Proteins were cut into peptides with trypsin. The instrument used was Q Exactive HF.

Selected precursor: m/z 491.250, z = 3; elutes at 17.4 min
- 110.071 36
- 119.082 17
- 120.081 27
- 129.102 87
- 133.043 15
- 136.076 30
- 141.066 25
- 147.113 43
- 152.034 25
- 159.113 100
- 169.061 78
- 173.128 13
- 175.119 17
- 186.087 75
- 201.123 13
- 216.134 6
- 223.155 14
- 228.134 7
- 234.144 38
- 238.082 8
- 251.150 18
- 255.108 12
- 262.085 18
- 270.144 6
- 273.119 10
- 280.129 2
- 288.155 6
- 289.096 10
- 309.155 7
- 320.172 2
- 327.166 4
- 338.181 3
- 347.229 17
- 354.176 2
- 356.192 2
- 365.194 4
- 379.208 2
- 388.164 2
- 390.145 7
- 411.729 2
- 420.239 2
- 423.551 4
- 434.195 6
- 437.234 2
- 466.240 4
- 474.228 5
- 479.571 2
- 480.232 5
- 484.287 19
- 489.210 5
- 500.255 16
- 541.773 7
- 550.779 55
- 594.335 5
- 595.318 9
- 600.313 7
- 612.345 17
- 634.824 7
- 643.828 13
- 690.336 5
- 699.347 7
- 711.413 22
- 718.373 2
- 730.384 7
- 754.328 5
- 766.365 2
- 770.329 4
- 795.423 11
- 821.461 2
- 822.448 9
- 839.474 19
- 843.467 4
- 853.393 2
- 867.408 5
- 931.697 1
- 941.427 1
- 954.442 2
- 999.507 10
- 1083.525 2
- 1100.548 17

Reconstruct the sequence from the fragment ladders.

The precursor appears at m/z 491.250 with charge 3+; its neutral mass is 1470.728 Da.

y ladder (C-terminus first), start = water + proton (19.018):
y1 147.113: +128.095 = K
y2 234.144: +87.031 = S
y3 347.229: +113.085 = L/I
y4 484.287: +137.058 = H
y5 612.345: +128.058 = Q
y6 711.413: +99.068 = V
y7 839.474: +128.061 = Q
y8 999.507: +160.033 = C(+57.02)
y9 1100.548: +101.041 = T
What remains between the final y ion and the whole peptide (MH+)? 371.19 = an unresolved gap

We read the b series from the N-terminus, starting from a proton (1.007):
b2 186.087: +185.080 = possibly A + N, or G + Q (order not shown)
b3 273.119: +87.032 = S

b 273.119 plus y 1100.548 differs from the neutral mass plus two protons by 99.08 = V

These steps get as far as [185.080]SVTC(+57.02)QVQHLSK, leaving the gaps open. Any L could be I.

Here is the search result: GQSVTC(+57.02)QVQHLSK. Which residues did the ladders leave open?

The gap of 185.080 is GQ, calculated 185.080.
Total: 1470.725 Da calculated, 1470.728 Da from the precursor.

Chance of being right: 99%
What each peak is:
147.113 y1
234.144 y2
347.229 y3
484.287 y4
612.345 y5
711.413 y6
839.474 y7
420.239 y7++
999.507 y8
500.255 y8++
1100.548 y9
550.779 y9++
600.313 y10++
643.828 y11++
186.087 b2
273.119 b3
129.102 y1-H2O
216.134 y2-H2O
594.335 y5-H2O
595.318 y5-NH3
821.461 y7-H2O
822.448 y7-NH3
411.729 y7-NH3++
1083.525 y9-NH3
541.773 y9-H2O++
634.824 y11-H2O++
699.347 y12-NH3++
169.061 b2-NH3
255.108 b3-H2O
354.176 b4-H2O
173.128 int. VT-CO
201.123 int. VT
223.155 int. HL-CO
228.134 int. QV
251.150 int. HL
262.085 int. TC(+57.02)
270.144 int. SVT-H2O
288.155 int. SVT
289.096 int. C(+57.02)Q
320.172 int. HLS-H2O
338.181 int. HLS
356.192 int. QVQ
365.194 int. VQH
379.208 int. QHL
388.164 int. C(+57.02)QV
390.145 int. TC(+57.02)Q
466.240 int. QHLS
489.210 int. VTC(+57.02)Q
110.071 H immonium
133.043 C(cam) immonium